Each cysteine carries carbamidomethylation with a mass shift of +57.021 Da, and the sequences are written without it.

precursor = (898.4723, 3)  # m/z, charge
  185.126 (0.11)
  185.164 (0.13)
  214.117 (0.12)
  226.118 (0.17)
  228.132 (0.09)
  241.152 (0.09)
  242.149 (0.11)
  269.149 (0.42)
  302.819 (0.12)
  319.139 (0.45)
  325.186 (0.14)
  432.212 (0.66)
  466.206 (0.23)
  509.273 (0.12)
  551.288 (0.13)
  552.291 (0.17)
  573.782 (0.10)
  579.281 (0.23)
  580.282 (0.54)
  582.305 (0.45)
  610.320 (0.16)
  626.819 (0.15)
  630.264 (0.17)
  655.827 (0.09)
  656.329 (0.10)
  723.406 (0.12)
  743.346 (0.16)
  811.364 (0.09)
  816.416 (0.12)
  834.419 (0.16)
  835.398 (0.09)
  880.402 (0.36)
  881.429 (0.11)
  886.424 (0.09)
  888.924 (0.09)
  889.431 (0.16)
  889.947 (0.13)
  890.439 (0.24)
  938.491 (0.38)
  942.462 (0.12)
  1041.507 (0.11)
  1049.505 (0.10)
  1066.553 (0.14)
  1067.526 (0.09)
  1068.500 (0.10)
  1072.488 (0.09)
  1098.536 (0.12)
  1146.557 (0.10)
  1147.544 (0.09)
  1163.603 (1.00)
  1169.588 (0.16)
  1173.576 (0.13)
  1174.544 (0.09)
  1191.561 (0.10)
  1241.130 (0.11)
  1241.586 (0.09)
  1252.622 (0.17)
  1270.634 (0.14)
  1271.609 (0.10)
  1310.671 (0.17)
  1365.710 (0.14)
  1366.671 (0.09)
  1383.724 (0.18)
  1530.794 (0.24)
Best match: LAGTVYLDHAGATLFPQSQLTNFTK, secure
Precursor error: +3.3 ppm | Share of listed intensity explained: 36% | Backbone bonds with an ion: 11 of 24 | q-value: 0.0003 | Protein: Molybdenum cofactor sulfurase (Mocos, Q14CH1) | Measured neutral mass: 2692.395 Da | Residues the ladder does not order: L1-A2, T4-A12, S18-Q19, N22-K25
Interpreted peaks: 1163.603 = y10, 582.305 = y10^2, 938.491 = y8, 1530.794 = b15, 1383.724 = b14, 1252.622 = b13-H2O, 1310.671 = y11, 610.320 = y5, 1169.588 = b12, 626.819 = b13-H2O^2, 1365.710 = b14-H2O, 1066.553 = y9, 325.186 = b4-H2O, 1270.634 = b13, 509.273 = y4, 723.406 = y6, 242.149 = b3, 185.126 = b2, 573.782 = y10-NH3^2

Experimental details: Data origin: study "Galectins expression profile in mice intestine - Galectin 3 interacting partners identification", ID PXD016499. The sample was obtained from Mus musculus. Sample details: strain: C57BL/6; material: jejunum enterocytes. The proteins had been digested by trypsin. Fragmentation type: HCD.